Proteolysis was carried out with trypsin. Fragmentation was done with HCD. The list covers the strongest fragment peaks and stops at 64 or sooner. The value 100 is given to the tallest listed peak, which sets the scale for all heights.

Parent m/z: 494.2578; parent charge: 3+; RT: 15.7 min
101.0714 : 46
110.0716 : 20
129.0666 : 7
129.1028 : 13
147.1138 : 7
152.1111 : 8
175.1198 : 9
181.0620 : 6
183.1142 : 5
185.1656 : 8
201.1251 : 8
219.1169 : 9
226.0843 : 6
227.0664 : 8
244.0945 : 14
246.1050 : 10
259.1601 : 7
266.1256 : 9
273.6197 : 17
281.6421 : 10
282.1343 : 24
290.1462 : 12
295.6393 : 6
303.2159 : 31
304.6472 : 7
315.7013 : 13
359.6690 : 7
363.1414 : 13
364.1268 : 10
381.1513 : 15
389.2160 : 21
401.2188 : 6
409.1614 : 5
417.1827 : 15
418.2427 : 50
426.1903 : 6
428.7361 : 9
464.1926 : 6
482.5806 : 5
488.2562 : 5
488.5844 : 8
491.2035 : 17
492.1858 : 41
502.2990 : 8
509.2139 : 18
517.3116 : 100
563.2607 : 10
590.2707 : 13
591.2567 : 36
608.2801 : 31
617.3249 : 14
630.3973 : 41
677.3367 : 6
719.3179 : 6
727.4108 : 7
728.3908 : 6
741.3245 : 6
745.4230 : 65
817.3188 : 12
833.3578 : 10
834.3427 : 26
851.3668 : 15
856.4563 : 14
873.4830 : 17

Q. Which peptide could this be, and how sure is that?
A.
#1 QDHQVQDLVDRK - firm

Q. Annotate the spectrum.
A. a1 at 101.0714, imm(H) at 110.0716, y1-18 at 129.1028, y1 at 147.1138, y2^2 at 152.1111, b2-18 at 226.0843, b2-17 at 227.0664, b2 at 244.0945, b4-18^2 at 246.1050, y4^2 at 259.1601, HQ internal at 266.1256, b5-18^2 at 295.6393, y2 at 303.2159, b5^2 at 304.6472, y5^2 at 315.7013, b6-18^2 at 359.6690, b3-18 at 363.1414, b3-17 at 364.1268, b3 at 381.1513, y3-17 at 401.2188, b7-18^2 at 417.1827, y3 at 418.2427, b7^2 at 426.1903, y7-17^2 at 428.7361, prec-18^3 at 488.2562, prec-17^3 at 488.5844, b4-18 at 491.2035, b4-17 at 492.1858, b4 at 509.2139, y4 at 517.3116, b5-18 at 590.2707, b5-17 at 591.2567, b5 at 608.2801, y5 at 630.3973, b6-17 at 719.3179, y6-18 at 727.4108, y6-17 at 728.3908, y6 at 745.4230, b7-18 at 833.3578, b7-17 at 834.3427, b7 at 851.3668, y7-17 at 856.4563, y7 at 873.4830

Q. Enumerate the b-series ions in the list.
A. b2, b3, b4, b5 and b7.

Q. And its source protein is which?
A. MICOS complex subunit MIC12 (MIC12, P38341), residues 45 to 56.